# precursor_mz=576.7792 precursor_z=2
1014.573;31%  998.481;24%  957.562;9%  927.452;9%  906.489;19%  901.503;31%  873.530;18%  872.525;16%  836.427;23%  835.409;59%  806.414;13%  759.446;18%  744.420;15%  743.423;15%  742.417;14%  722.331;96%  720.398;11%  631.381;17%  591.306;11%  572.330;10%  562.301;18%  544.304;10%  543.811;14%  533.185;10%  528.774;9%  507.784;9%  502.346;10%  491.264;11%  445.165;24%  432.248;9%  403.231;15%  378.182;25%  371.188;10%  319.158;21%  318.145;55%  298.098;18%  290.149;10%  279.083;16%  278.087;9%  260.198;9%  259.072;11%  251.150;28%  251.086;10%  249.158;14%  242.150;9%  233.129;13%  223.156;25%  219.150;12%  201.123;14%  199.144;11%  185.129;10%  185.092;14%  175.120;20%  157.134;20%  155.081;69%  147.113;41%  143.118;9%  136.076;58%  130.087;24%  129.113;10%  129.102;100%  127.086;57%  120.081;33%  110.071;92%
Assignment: GPYIC[Carbamidomethyl]ALC[Carbamidomethyl]AK, almost certain
Mods: carbamidomethylation on C5 and carbamidomethylation on C8
Theoretical neutral mass: 1151.5467 Da
Error: -2.5 ppm
Protein: Myc-associated zinc finger protein (MAZ, P56270)
Residues: 188-197
Measured neutral mass: 1151.544 Da
Residues the ladder does not order: G1-P2, C8-A9
Annotated peaks:
129.102,y1-H2O
722.331,y6
155.081,b2
835.409,y7
136.076,immonium Y
127.086,a2
318.145,b3
147.113,y1
378.182,y3
998.481,y8
130.087,y1-NH3
562.301,y5
201.123,y2-NH3
491.264,y4
290.149,a3

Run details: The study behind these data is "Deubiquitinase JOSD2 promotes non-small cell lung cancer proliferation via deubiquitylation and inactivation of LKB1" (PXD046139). The origin of the sample is Homo sapiens. Conditions of this sample: material: cell lysate affinity pull-down. The peptides result from digestion with trypsin. MS/MS on Q Exactive Plus, fragmentation by HCD.